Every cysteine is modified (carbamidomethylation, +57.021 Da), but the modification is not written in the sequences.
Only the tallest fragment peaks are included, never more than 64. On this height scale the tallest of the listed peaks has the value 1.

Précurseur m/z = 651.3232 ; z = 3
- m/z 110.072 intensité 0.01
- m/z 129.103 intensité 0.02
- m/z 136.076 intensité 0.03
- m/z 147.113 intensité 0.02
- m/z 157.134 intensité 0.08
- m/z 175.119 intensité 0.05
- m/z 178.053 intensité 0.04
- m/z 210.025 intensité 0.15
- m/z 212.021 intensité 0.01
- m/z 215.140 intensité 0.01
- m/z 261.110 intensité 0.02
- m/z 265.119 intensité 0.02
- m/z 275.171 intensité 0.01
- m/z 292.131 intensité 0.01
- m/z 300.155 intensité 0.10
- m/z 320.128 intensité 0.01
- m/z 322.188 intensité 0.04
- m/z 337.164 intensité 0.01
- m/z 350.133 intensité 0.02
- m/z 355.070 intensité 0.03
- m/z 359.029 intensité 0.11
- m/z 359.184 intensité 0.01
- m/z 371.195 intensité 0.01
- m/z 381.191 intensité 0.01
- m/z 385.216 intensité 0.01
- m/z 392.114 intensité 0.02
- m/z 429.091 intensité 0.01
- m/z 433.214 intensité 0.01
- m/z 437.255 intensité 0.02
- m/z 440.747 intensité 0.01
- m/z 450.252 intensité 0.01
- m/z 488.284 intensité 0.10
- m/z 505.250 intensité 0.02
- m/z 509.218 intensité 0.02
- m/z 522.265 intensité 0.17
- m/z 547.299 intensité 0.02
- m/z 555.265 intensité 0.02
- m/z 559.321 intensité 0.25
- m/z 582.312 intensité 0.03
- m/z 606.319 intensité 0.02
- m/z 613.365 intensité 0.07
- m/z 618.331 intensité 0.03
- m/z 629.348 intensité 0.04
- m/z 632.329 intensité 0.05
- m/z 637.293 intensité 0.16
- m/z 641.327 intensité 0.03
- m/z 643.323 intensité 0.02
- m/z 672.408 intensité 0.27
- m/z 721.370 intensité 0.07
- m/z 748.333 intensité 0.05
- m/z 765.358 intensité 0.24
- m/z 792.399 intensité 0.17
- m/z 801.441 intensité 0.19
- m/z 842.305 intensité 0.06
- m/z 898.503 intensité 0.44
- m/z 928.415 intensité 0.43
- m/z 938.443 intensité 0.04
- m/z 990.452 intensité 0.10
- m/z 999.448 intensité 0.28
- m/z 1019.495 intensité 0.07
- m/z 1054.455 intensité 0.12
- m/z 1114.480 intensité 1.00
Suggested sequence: VIAHQGDAM[Oxidation]DPELAAIER
Estimated confidence: 90%
Alternative assignments: n/a
PTMs: oxidation on M9
Chemical formula: C82H134N24O29S
Calculated mass: 1950.9469 Da
Mass error: +0.4 ppm
Share of listed intensity explained: 31%
Backbone bonds with an ion: 8 of 17
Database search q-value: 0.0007
From protein: Protein kinase domain-containing protein (CHLRE_16g649100v5, A0A2K3CSP4)
Protein's organism: Chlamydomonas reinhardtii
Neutral mass: 1950.948 Da
Peaks accounted for:
- m/z 110.072 intensité 0.01 immonium H
- m/z 129.103 intensité 0.02 unassigned
- m/z 136.076 intensité 0.03 unassigned
- m/z 147.113 intensité 0.02 unassigned
- m/z 157.134 intensité 0.08 unassigned
- m/z 175.119 intensité 0.05 y1
- m/z 178.053 intensité 0.04 unassigned
- m/z 210.025 intensité 0.15 unassigned
- m/z 212.021 intensité 0.01 unassigned
- m/z 215.140 intensité 0.01 unassigned
- m/z 261.110 intensité 0.02 unassigned
- m/z 265.119 intensité 0.02 unassigned
- m/z 275.171 intensité 0.01 unassigned
- m/z 292.131 intensité 0.01 unassigned
- m/z 300.155 intensité 0.10 unassigned
- m/z 320.128 intensité 0.01 unassigned
- m/z 322.188 intensité 0.04 unassigned
- m/z 337.164 intensité 0.01 internal AHQ
- m/z 350.133 intensité 0.02 unassigned
- m/z 355.070 intensité 0.03 unassigned
- m/z 359.029 intensité 0.11 unassigned
- m/z 359.184 intensité 0.01 unassigned
- m/z 371.195 intensité 0.01 unassigned
- m/z 381.191 intensité 0.01 unassigned
- m/z 385.216 intensité 0.01 unassigned
- m/z 392.114 intensité 0.02 unassigned
- m/z 429.091 intensité 0.01 unassigned
- m/z 433.214 intensité 0.01 unassigned
- m/z 437.255 intensité 0.02 unassigned
- m/z 440.747 intensité 0.01 y8-18(2+)
- m/z 450.252 intensité 0.01 unassigned
- m/z 488.284 intensité 0.10 y4
- m/z 505.250 intensité 0.02 unassigned
- m/z 509.218 intensité 0.02 unassigned
- m/z 522.265 intensité 0.17 unassigned
- m/z 547.299 intensité 0.02 unassigned
- m/z 555.265 intensité 0.02 unassigned
- m/z 559.321 intensité 0.25 y5
- m/z 582.312 intensité 0.03 unassigned
- m/z 606.319 intensité 0.02 unassigned
- m/z 613.365 intensité 0.07 unassigned
- m/z 618.331 intensité 0.03 unassigned
- m/z 629.348 intensité 0.04 unassigned
- m/z 632.329 intensité 0.05 unassigned
- m/z 637.293 intensité 0.16 unassigned
- m/z 641.327 intensité 0.03 unassigned
- m/z 643.323 intensité 0.02 unassigned
- m/z 672.408 intensité 0.27 y6
- m/z 721.370 intensité 0.07 b7
- m/z 748.333 intensité 0.05 unassigned
- m/z 765.358 intensité 0.24 unassigned
- m/z 792.399 intensité 0.17 b8
- m/z 801.441 intensité 0.19 y7
- m/z 842.305 intensité 0.06 unassigned
- m/z 898.503 intensité 0.44 y8
- m/z 928.415 intensité 0.43 unassigned
- m/z 938.443 intensité 0.04 unassigned
- m/z 990.452 intensité 0.10 unassigned
- m/z 999.448 intensité 0.28 unassigned
- m/z 1019.495 intensité 0.07 unassigned
- m/z 1054.455 intensité 0.12 b10
- m/z 1114.480 intensité 1.00 unassigned
Probably mixed in: AIDAYQDAEFR, 2+, precursor 649.80. Ions: b3 300.155, y2 322.188, b4 371.195, y4 522.265, y5 637.293, y6 765.358, y7 928.415, y9 1114.480

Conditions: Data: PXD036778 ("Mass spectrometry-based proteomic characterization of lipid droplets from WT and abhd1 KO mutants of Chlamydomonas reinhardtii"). The origin of the sample is Chlamydomonas reinhardtii. Recorded for this sample: material: isolated lipid droplets; treatment: nitrogen starvation; genotype: abhd1-2 knockout. Proteolysis: trypsin. Instrument | Q Exactive HF.